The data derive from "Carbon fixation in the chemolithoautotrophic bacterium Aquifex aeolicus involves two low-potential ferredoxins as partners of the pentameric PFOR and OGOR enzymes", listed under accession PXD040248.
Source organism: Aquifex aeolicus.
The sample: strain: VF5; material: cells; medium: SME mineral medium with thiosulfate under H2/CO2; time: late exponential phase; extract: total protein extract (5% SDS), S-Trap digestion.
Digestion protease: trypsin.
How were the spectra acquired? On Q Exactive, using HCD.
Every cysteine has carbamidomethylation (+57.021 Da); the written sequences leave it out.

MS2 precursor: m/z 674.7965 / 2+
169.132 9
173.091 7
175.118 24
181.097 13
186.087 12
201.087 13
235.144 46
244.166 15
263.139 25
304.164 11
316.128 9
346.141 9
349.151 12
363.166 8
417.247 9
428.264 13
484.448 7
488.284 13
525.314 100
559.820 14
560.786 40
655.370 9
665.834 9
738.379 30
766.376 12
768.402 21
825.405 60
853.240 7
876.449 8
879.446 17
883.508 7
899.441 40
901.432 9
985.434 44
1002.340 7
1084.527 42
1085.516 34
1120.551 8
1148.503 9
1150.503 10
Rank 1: EAYCSSYAIER
Certainty: very high, 99%
Not ruled out: n/a
Chemical formula: C57H85N15O21S
Precursor error: +1.4 ppm
Specificity: one end was not made by the enzyme
Residues the ladder does not order: E1-A2, S6-Y7
Fragment matches:
173.09  a2
175.12  y1
201.09  b2
304.16  y2
346.14  b3-H2O
417.25  y3
488.28  y4
738.38  y6
825.41  y7
985.43  y8
1148.50  y9